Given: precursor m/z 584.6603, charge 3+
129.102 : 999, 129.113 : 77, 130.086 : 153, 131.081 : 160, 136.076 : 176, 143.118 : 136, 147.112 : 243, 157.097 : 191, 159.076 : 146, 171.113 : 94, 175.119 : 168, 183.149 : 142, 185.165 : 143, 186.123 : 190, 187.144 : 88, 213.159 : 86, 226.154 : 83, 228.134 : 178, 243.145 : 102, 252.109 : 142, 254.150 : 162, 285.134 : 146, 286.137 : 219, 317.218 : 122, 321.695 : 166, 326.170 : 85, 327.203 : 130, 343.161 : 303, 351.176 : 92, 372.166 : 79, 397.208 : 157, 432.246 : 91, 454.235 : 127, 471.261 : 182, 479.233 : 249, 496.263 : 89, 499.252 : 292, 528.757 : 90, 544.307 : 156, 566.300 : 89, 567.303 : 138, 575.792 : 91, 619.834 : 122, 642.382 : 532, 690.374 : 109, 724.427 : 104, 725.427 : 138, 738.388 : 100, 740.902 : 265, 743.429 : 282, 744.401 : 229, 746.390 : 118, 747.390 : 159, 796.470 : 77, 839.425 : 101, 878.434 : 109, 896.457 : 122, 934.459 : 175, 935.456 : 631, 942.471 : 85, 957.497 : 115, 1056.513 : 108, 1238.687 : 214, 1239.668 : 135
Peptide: GTIGGKPGNNLTPIDAVK (firm)
PTMs: none
Explained intensity: 40%
Peak identities:
129.102,y1-H2O
642.382,y6
743.429,y7
740.902,y15 2+
147.112,y1
286.137,int(DAV)
228.134,int(IGG)
321.695,y6 2+
254.150,b3-H2O
131.081,a2
397.208,int(PIDA)
130.086,y1-NH3
159.076,b2
725.427,y7-H2O
896.457,b10
619.834,y12 2+
317.218,y3
243.145,int(GGK)
432.246,y4
326.170,int(PID)

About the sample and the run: Biological source: Maribacter sp. MAR_2009_72. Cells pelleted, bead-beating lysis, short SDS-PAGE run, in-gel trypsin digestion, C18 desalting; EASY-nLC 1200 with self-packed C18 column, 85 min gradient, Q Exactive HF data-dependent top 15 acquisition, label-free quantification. Sample conditions: strain: MAR_2009_72 (DSM 29384); material: cells; medium: HaHa_100V with 0.3 g/L casamino acids; treatment: galactose; dose: 2 g/L; time: harvest at OD600 0.25. The enzyme used for digestion was trypsin. Fragmentation was carried out by HCD, with Q Exactive HF as the instrument.